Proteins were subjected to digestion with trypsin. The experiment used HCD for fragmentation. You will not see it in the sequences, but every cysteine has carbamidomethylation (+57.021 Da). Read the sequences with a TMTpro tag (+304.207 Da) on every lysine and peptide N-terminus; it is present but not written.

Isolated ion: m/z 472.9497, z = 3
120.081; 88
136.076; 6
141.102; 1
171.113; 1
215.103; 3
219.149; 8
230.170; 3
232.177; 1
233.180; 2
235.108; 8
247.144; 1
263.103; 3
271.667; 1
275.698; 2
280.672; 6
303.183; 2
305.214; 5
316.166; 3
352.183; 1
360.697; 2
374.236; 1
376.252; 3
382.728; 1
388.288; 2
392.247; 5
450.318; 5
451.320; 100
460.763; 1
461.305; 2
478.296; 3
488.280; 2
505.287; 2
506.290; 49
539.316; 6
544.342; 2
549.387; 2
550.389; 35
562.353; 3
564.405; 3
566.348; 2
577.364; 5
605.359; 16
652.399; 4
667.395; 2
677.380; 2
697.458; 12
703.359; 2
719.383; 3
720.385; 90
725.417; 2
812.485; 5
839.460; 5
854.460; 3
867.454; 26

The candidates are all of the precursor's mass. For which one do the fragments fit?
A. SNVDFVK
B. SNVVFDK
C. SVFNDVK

A
Counting the matched b and y ions gives 10 for A, 6 for B and 5 for C.

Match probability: 98%
Ions assigned: 120.081 -> immonium F, 215.103 -> VD internal, 219.149 -> FV-CO internal, 235.108 -> DF-CO internal, 247.144 -> FV internal, 263.103 -> DF internal, 275.698 -> y2^2, 305.214 -> intact tag, 392.247 -> b1, 451.320 -> y1, 478.296 -> a2, 488.280 -> b2-H2O, 506.290 -> b2, 550.389 -> y2, 577.364 -> a3, 605.359 -> b3, 697.458 -> y3, 703.359 -> b4-NH3, 720.385 -> b4, 812.485 -> y4, 839.460 -> a5, 867.454 -> b5